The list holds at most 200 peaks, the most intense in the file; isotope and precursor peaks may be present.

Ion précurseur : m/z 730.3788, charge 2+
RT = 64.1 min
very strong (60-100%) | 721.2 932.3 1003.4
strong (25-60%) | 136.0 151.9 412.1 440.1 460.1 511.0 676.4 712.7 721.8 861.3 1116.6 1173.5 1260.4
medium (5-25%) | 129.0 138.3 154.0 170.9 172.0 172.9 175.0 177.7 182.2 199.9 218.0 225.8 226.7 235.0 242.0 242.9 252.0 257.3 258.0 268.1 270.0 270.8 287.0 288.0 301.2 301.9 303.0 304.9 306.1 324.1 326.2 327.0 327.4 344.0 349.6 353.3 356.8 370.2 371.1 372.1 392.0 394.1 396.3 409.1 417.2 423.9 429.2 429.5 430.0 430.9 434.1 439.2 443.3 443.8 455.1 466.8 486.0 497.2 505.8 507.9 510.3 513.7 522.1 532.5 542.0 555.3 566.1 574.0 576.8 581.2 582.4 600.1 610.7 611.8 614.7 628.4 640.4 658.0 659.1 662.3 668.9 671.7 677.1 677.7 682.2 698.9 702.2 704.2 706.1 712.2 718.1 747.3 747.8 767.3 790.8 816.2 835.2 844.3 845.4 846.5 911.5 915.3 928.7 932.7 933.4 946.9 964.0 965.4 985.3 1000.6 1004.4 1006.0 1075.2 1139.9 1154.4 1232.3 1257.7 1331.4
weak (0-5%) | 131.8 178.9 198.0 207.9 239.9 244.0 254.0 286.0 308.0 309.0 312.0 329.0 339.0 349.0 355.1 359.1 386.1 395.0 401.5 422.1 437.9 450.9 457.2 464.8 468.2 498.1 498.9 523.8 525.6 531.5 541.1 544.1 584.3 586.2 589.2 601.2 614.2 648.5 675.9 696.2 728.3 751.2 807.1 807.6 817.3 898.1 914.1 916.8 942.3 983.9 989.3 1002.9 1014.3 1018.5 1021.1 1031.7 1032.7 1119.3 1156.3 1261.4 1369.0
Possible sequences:
* QASGLAANASETALR	99%
PTMs: none; Elemental formula: C59H102N20O23; Bond coverage: 12 of 14; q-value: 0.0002; Measured neutral mass: 1458.743 Da; Residues whose order the peaks leave open: Q1-A2, A13-L14
Ion assignments:
m/z 1003.4: y10
m/z 932.3: y9
m/z 721.2: parent-H2O++
m/z 861.3: y8
m/z 1173.5: y12
m/z 676.4: y6
m/z 511.0: b6-NH3
m/z 440.1: b5-NH3
m/z 1116.6: y11
m/z 1260.4: y13
m/z 460.1: y4
m/z 747.3: y7
m/z 327.0: b4-NH3
m/z 1004.4: y10 M+1
m/z 270.0: b3-NH3 or y2-H2O
m/z 199.9: b2
m/z 172.0: a2
m/z 287.0: b3
m/z 439.2: b5-H2O
m/z 429.2: a5
m/z 844.3: y8-NH3
m/z 466.8: y9++
m/z 581.2: b7-H2O
m/z 767.3: b9-NH3
m/z 1154.4: b13-H2O
m/z 175.0: y1
m/z 915.3: y9-NH3
m/z 344.0: b4
m/z 845.4: y8-NH3 M+1
m/z 1261.4: y13 M+1
m/z 696.2: b8-NH3
m/z 457.2: b5
m/z 589.2: y5
m/z 359.1: y3

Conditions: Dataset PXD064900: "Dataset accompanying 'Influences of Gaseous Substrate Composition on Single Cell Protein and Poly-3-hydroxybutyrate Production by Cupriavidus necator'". Taxonomy: Cupriavidus necator H16. Digestion enzyme: trypsin. The instrument in this experiment was Orbitrap Fusion Lumos. Low-resolution MS/MS; allow 0.5 m/z on fragment masses.